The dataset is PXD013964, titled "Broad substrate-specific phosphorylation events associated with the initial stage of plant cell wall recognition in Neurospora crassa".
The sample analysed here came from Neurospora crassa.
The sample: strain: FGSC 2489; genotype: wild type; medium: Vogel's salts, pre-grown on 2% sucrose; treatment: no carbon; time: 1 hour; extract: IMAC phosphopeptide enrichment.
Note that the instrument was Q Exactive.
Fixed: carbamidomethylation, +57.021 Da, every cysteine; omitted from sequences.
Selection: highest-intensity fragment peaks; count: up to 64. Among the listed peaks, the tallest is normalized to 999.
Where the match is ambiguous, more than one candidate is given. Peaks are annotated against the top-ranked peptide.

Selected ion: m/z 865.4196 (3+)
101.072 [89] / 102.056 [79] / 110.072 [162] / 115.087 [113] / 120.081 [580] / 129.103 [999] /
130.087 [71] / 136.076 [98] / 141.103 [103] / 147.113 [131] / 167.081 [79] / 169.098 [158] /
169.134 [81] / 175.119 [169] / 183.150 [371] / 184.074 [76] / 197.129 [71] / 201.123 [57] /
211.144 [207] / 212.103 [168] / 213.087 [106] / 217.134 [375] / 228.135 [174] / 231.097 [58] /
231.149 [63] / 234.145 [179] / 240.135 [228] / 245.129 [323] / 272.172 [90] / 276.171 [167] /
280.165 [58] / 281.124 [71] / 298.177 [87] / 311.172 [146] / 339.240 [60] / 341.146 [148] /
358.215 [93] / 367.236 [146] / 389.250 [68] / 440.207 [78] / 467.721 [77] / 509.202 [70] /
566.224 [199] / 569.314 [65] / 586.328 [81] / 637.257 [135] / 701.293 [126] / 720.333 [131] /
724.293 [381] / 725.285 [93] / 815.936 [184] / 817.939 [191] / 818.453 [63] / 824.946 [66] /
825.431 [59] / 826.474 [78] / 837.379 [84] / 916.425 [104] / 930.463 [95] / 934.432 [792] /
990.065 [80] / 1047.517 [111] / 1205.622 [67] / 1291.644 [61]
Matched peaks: y1 +K (147.113), y2 +S (234.145), y4 +CD (509.202), y5 +G (566.224), y6 +A (637.257), y7 +S (724.293), y8 +L (837.379), y9 +P (934.432), y9^2 (467.721), y10 +L (1047.517), y12 +PF (1291.644), b2 +FK (276.171), y1-18 (129.103), y1-17 (130.087), y9-18 (916.425), b11-98 (1205.622), internal PLS-18 (280.165), internal PLS (298.177), internal KPL (339.240), internal PDQ (341.146), internal PFL (358.215), internal PNPFL (569.314), imm(Q) (101.072), imm(F) (120.081), y7 M+1 (725.285)
Suggested sequence: FKPLPDQVS(ph)PNPFLPLSAGCDSK (high, 99%)
Elemental formula: C114H177N28O37PS
Calculated mass: 2593.2288 Da
Mass error: +3.2 ppm
Matched intensity: 49%
Backbone bonds with an ion: 11 of 22
Neutral mass: 2593.237 Da
Order taken from the database: F1-K2, P3-N11, P12-F13, C20-D21